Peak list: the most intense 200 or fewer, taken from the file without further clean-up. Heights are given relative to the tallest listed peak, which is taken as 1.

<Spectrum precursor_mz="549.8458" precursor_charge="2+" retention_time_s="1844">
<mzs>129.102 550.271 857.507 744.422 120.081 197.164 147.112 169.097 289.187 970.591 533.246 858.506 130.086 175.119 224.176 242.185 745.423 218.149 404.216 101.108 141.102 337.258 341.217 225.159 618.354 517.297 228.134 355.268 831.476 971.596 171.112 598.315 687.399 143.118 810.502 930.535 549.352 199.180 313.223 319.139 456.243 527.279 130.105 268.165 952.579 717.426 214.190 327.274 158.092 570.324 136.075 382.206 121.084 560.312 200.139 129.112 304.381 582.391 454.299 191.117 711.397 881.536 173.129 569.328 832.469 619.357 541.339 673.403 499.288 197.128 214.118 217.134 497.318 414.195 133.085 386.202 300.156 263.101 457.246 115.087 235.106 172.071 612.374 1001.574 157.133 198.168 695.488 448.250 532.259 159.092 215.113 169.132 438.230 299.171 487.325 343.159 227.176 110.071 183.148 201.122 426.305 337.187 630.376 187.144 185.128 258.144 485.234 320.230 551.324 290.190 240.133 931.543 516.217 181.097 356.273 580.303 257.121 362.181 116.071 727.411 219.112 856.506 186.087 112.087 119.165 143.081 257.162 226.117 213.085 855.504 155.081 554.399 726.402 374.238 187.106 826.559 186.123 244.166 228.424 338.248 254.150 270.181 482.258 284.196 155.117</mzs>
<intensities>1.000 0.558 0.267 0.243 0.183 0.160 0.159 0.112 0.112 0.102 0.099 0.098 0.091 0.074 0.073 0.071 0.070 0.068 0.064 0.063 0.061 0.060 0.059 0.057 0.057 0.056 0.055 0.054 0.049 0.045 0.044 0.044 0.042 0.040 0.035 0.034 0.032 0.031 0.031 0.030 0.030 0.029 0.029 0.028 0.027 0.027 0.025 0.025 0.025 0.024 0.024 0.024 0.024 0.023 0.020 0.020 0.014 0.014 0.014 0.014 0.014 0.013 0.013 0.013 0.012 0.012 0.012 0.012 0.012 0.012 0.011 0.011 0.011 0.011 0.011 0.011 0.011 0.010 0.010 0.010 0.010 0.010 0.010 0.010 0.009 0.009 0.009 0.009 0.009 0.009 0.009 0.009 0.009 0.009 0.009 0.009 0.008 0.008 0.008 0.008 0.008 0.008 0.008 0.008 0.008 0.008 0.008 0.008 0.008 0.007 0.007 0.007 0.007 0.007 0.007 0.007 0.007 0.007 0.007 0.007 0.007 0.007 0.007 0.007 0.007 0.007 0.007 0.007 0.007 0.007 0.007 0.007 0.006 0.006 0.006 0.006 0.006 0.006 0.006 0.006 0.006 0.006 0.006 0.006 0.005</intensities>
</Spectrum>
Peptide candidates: unknown
Measured neutral mass: 1097.677 Da

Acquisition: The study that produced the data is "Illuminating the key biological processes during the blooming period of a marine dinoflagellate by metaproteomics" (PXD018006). Material from Prorocentrum donghaiense was analysed. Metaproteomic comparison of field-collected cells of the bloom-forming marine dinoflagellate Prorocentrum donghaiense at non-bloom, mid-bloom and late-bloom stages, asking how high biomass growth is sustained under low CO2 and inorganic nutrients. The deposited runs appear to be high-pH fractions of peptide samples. Experimental condition: material: cells (field phytoplankton); setting: coastal sea, dinoflagellate bloom area; extract: tryptic peptides, high-pH reversed-phase fraction. Peptides were produced with trypsin as the protease. Instrument and fragmentation method: Q Exactive HF, HCD.